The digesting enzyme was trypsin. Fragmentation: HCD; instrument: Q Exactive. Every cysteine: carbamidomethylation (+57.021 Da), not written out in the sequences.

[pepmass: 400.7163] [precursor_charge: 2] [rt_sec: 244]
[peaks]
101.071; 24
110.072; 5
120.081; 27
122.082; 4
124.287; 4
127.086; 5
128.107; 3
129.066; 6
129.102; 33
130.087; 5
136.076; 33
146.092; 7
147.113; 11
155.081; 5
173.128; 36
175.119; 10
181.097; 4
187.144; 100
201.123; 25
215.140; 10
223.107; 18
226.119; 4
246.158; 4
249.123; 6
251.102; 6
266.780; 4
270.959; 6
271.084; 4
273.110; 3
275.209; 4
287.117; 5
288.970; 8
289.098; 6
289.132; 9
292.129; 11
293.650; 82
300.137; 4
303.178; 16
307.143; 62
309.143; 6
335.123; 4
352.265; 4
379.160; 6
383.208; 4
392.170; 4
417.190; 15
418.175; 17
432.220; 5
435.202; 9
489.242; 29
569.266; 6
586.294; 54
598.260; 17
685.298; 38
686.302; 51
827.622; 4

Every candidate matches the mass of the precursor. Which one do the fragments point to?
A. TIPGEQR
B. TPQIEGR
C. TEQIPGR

A, TIPGEQR. Tally of matched b and y ions: 7 for A, 1 for B and 1 for C.

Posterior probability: 95%
Fragment ions: 101.071 immonium Q, 175.119 y1, 187.144 a2, 215.140 b2, 293.650 y5^2, 303.178 y2, 432.220 y3, 489.242 y4, 569.266 y5-17, 586.294 y5